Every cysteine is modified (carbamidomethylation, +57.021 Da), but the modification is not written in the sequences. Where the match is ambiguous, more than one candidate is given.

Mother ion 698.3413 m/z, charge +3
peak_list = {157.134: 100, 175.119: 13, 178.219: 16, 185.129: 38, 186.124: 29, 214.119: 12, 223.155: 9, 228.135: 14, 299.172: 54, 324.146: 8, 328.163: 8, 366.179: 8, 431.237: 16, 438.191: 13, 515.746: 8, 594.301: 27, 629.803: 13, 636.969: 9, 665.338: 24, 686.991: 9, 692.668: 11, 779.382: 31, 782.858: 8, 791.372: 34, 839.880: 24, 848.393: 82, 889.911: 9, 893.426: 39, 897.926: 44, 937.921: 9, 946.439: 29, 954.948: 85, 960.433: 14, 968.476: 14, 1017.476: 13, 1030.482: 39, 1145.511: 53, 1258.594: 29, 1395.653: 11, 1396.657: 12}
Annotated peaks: 175.12 -> y1, 431.24 -> y3, 594.30 -> y4, 665.34 -> y5, 779.38 -> y6, 893.43 -> y7, 1030.48 -> y8, 515.75 -> y8^2, 1145.51 -> y9, 1258.59 -> y10, 629.80 -> y10^2, 1395.65 -> y11, 791.37 -> y12^2, 848.39 -> y13^2, 897.93 -> y14^2, 954.95 -> y15^2, 636.97 -> y15^3, 185.13 -> b2, 299.17 -> b3, 782.86 -> y12-17^2, 839.88 -> y13-17^2, 946.44 -> y15-17^2, 157.13 -> a2, 692.67 -> prec-17^3, 186.12 -> int. NV-28, 214.12 -> int. NV, 228.14 -> int. LN, 324.15 -> int. WH, 328.16 -> int. NVN, 366.18 -> int. HID, 438.19 -> int. NWH, 1396.66 -> y11 M+1
ID: ALNVNWHIDHNNAYQQR (confident)
Mods: none
Molecular formula: C91H133N31O27
Share of listed intensity explained: 91%
Backbone bonds with an ion: 14 of 16
Protein's organism: Macaca mulatta
Observed mass: 2092.002 Da
Residues the ladder does not order: A1-L2

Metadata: The sample was sourced from Macaca mulatta. Sample details: material: depleted plasma; health: cortical injury of primary motor cortex; time: 14 days after injury (before second infusion). The peptides result from digestion with trypsin. Fragment spectra were generated by HCD and measured on Orbitrap Fusion Lumos.